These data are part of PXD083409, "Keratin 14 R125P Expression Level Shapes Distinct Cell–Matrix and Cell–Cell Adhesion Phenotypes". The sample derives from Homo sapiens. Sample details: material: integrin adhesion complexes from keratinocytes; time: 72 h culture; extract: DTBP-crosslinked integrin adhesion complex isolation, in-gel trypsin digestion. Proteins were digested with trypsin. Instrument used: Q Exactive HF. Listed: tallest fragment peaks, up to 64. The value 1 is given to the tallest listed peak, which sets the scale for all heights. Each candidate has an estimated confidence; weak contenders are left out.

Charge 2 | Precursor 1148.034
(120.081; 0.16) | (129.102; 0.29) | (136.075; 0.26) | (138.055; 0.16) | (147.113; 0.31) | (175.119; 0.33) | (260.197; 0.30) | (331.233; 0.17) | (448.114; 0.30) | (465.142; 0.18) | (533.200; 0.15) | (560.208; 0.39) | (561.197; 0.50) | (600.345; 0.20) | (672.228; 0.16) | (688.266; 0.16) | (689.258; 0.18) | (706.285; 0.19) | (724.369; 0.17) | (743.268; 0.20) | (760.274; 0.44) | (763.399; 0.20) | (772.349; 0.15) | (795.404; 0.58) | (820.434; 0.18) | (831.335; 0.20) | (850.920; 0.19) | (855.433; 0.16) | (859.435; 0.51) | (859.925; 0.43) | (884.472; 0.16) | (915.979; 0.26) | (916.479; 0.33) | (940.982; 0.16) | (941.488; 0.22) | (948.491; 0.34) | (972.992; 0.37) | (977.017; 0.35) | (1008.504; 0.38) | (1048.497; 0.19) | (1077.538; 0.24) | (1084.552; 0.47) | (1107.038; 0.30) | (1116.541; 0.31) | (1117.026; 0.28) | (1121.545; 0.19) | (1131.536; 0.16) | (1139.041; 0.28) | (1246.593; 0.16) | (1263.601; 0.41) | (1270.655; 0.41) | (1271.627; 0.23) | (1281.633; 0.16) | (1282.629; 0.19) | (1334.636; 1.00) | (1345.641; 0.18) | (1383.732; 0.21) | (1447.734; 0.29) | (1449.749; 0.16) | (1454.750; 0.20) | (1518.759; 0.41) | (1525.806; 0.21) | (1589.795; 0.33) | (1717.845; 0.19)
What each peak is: 147.113 (y1 +K); 260.197 (y2 +L); 331.233 (y3 +A); 820.434 (y7); 948.491 (y8 +Q); 1077.538 (y9 +E); 1263.601 (y11 +DA); 1334.636 (y12 +A); 1447.734 (y13 +I); 724.369 (y13²⁺); 1518.759 (y14 +A); 1589.795 (y15 +A); 795.404 (y15²⁺); 1717.845 (y16 +Q); 859.435 (y16²⁺); 915.979 (y17²⁺ +L); 972.992 (y18²⁺ +N); 1008.504 (y19²⁺ +A); 465.142 (b4); 706.285 (b6 +LQ); 129.102 (y1-H2O); 1131.536 (y10-NH3); 1246.593 (y11-NH3); 1383.732 (y13-CH4SO); 1525.806 (y15-CH4SO); 763.399 (y15-CH4SO²⁺); 850.920 (y16-NH3²⁺); 448.114 (b4-NH3); 560.208 (b5-H2O); 561.197 (b5-NH3); 688.266 (b6-H2O); 689.258 (b6-NH3); 831.335 (b8-NH3); 1139.041 (precursor-H2O²⁺); 916.479 (y17²⁺ M+1)
Interpretation: QC[Trioxidation]ANLQAAIADAEQRGEM[Oxidation]ALK (90%)
Chemical formula: C91H155N29O36S2; Intensity explained: 60%; Cleavages seen: 15 of 20; Precursor neutral mass: 2294.053 Da; Order taken from the database: Q1-C2, D11-A12, R15-M18